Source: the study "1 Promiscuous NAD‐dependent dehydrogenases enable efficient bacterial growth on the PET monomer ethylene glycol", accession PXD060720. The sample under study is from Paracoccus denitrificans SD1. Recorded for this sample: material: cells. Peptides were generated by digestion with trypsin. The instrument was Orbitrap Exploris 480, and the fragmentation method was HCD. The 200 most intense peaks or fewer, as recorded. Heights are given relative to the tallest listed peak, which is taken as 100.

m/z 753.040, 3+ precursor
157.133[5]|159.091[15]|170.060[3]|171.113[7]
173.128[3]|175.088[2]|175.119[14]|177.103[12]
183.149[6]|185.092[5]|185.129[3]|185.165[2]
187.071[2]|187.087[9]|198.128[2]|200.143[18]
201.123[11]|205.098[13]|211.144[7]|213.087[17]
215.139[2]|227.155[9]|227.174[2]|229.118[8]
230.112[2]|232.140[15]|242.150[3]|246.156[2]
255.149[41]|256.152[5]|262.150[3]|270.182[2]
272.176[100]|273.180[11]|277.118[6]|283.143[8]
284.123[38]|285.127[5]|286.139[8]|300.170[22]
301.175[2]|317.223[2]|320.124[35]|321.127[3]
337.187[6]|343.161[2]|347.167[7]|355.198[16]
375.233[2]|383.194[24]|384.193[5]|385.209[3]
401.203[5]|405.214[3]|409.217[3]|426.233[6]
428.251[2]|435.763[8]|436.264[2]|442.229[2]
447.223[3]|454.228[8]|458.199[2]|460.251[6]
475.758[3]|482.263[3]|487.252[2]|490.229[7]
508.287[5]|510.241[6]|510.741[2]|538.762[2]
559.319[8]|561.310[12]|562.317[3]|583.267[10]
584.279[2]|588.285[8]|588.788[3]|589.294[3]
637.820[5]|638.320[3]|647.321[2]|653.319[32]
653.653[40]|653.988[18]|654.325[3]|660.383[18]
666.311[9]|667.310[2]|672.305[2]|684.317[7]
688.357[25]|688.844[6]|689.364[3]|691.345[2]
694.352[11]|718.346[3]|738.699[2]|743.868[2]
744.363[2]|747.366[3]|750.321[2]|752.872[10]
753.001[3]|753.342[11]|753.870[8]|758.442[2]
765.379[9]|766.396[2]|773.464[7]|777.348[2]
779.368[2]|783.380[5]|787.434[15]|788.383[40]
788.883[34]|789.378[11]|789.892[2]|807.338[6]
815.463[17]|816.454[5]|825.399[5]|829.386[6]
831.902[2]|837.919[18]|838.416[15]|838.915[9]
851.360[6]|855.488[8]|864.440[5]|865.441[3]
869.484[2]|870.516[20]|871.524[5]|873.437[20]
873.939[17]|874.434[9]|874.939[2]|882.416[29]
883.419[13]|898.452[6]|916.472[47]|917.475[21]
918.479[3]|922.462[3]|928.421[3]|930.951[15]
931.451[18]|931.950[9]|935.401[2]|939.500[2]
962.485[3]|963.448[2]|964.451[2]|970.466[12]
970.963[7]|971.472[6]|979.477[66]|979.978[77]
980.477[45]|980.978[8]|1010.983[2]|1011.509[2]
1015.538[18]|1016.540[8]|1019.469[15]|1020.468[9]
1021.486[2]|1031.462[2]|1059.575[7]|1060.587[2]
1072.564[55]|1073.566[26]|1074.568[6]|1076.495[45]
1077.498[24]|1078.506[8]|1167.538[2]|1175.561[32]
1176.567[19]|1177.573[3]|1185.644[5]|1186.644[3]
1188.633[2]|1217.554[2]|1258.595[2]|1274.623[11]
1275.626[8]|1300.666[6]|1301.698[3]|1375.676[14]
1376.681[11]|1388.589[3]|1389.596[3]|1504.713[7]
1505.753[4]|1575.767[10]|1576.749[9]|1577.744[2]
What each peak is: 159.09 Imm-W; 171.11 internal AV; 173.13 internal TV-CO; 175.12 y1; 183.15 internal LP-CO; 185.09 internal PD-CO; 187.07 internal DA; 201.12 internal TV; 211.14 internal LP; 213.09 internal PD; 229.12 internal EV; 242.15 internal AVA; 246.16 y2; 272.18 a2; 273.18 a2 isotope; 284.12 internal PDA; 285.13 internal PDA isotope; 286.14 internal DAV; 300.17 b2; 301.18 b2 isotope; 383.19 internal PDAV; 384.19 internal PDAV isotope; 401.20 internal VAET; 409.22 y3; 454.23 internal PDAVA; 508.29 y4; 510.24 y9 2+; 510.74 y9 2+ isotope; 588.29 y11 2+; 588.79 y11 2+ isotope; 589.29 y11 2+ 2nd isotope; 637.82 y12 2+; 638.32 y12 2+ isotope; 653.32 y19 3+; 653.65 y19 3+ isotope; 653.99 y19 3+ 2nd isotope; 654.33 y19 3+ 3rd isotope; 688.36 b13 2+; 694.35 y6; 743.87 y14-H2O 2+; 744.36 y14-H2O 2+ isotope; 747.37 p-NH3 3+; 788.38 y15 2+; 788.88 y15 2+ isotope; 789.38 y15 2+ 2nd isotope; 825.40 y7; 837.92 y16 2+; 838.42 y16 2+ isotope; 838.92 y16 2+ 2nd isotope; 873.44 y17 2+; 873.94 y17 2+ isotope; 874.43 y17 2+ 2nd isotope; 874.94 y17 2+ 3rd isotope; 882.42 y8; 883.42 y8 isotope; 930.95 y18 2+; 931.45 y18 2+ isotope; 931.95 y18 2+ 2nd isotope; 970.47 y19-H2O 2+; 970.96 y19-H2O 2+ isotope; 971.47 y19-H2O 2+ 2nd isotope; 979.48 y19 2+; 979.98 y19 2+ isotope; 980.48 y19 2+ 2nd isotope; 980.98 y19 2+ 3rd isotope; 1019.47 y9; 1020.47 y9 isotope; 1076.50 y10; 1077.50 y10 isotope; 1078.51 y10 2nd isotope; 1175.56 y11; 1176.57 y11 isotope; 1177.57 y11 2nd isotope; 1274.62 y12; 1275.63 y12 isotope; 1504.71 y14; 1575.77 y15
Assignment: WLPDAVAETVVGHGMGEVYAR - almost certain
Formula: C101H153N27O30S
Theoretical neutral mass: 2256.0997 Da
Share of listed intensity explained: 58%
Bond coverage: 17 of 20
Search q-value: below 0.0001
Observed mass: 2256.098 Da
Order not shown by the fragments: W1-L2, E8-T9, G16-E17